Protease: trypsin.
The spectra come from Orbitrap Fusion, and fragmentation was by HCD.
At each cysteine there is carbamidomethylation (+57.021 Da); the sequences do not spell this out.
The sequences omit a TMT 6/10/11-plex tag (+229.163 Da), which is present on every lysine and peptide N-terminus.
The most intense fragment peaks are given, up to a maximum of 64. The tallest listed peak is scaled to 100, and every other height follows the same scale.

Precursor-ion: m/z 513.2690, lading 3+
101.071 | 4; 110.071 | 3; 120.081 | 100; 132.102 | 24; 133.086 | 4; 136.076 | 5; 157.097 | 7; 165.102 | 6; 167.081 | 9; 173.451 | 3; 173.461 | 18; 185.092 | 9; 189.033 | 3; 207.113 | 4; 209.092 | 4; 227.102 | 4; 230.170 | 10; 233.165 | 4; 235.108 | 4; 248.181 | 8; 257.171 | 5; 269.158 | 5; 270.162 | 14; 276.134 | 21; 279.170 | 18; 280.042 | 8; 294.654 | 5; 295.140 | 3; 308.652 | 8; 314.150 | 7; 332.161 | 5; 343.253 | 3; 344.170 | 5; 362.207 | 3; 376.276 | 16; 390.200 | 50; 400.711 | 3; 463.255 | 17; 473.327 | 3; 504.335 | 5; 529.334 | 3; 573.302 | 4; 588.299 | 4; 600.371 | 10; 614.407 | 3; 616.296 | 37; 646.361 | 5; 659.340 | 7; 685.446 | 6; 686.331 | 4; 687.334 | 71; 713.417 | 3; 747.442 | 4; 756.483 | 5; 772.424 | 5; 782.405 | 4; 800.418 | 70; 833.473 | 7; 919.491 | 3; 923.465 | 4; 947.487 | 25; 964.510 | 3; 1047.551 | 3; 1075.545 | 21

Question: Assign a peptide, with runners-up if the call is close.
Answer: CPEALFQPSFL
Assignment confidence: 85%
Alternatives: CPEAIFQPSFL (prob. 15%)

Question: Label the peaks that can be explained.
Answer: 120.081 is immonium F | 687.334 is b4+ | 800.418 is b5+ | 390.200 is b1+ | 616.296 is b3+ | 947.487 is b6+ | 132.102 is y1+ | 1075.545 is b7+ | 276.134 is internal-FQ | 279.170 is y2+ | 463.255 is y4+ | 230.170 is cleaved tag | 185.092 is internal-PS | 167.081 is internal-PS-H2O | 659.340 is a4+ | 157.097 is internal-PS-CO | 314.150 is internal-PSF-H2O | 772.424 is a5+ | 332.161 is internal-PSF | 573.302 is y5-H2O+ | 101.071 is immonium Q | 782.405 is b5-H2O+ | 227.102 is internal-PE | 209.092 is internal-PE-H2O | 588.299 is a3+ | 235.108 is internal-SF | 207.113 is internal-SF-CO | 919.491 is a6+ | 362.207 is a1+ | 1047.551 is a7+

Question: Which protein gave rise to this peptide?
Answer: Actin, cytoplasmic 2 (ACTG1, P63261), residues 257 to 267 (not unique: other genes encoding it, 2).

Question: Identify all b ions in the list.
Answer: b1, b3, b4, b5, b6 and b7.

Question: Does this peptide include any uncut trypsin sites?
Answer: The peptide contains none.

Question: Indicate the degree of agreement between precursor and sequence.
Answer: The m/z calculates to 513.2689, so the error is +0.1 ppm.